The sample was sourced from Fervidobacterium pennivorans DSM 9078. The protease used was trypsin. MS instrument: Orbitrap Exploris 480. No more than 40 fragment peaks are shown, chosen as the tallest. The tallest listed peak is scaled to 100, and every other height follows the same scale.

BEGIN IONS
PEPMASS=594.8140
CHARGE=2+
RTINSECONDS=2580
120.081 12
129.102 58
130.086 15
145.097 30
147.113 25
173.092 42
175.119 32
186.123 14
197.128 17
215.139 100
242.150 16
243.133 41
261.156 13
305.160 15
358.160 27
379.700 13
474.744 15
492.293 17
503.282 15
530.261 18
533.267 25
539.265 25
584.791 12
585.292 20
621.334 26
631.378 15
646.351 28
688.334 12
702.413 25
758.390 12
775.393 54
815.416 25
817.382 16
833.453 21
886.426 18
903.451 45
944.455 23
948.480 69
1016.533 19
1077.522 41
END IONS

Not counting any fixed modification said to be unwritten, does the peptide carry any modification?
No, none.

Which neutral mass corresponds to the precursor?
1187.613 Da, i.e. (m/z − 1.00728) × 2.

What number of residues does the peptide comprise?
Number of residues: 10.

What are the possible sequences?
TALQEITQER 0.99

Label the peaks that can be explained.
175.12 -> y1, 533.27 -> y4, 646.35 -> y5, 775.39 -> y6, 903.45 -> y7, 1016.53 -> y8, 173.09 -> b2, 886.43 -> y7-NH3, 145.10 -> a2

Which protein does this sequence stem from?
Ribonuclease 3 (rnc, H9UD43), residues 173 to 182.

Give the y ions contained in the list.
y1, y4, y5, y6, y7 and y8.